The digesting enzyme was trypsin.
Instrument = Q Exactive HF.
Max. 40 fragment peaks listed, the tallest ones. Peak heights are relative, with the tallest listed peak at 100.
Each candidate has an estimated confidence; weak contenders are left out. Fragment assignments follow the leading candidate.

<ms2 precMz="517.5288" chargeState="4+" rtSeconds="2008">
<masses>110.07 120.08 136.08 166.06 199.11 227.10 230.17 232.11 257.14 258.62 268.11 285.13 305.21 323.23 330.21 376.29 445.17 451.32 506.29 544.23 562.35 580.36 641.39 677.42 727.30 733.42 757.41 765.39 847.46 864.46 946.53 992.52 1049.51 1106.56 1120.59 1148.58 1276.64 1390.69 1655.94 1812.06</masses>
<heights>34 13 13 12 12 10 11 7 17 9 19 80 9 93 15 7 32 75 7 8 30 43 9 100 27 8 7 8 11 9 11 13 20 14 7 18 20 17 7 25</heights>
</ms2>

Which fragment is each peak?
y(1) +K[TMTpro]	451.32
y(2) +E	580.36
y(3) +P	677.42
b(7)	1049.51
b(8) +V	1148.58
b(9) +Q	1276.64
b(10) +N	1390.69
y(2)-H2O	562.35
y(3)-H2O^2	330.21
a(8)	1120.59
int PE-CO	199.11
int PE	227.10
H immonium	110.07
F immonium	120.08
intact tag	305.21

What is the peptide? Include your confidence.
  [TMTpro]-FHC[Carbamidomethyl]VGGSVQNPEK[TMTpro] (prob. 0.99)

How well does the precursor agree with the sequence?
Calculated m/z 517.5289 implies an error of -0.2 ppm.

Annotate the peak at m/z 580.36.
Ion y(2) is the peak at m/z 580.36: the last 2 residues (EK), charge 1+.

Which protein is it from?
Neuroendocrine convertase 2 (Pcsk2, P28841), residues 465 to 477.

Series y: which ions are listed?
y1, y2 and y3.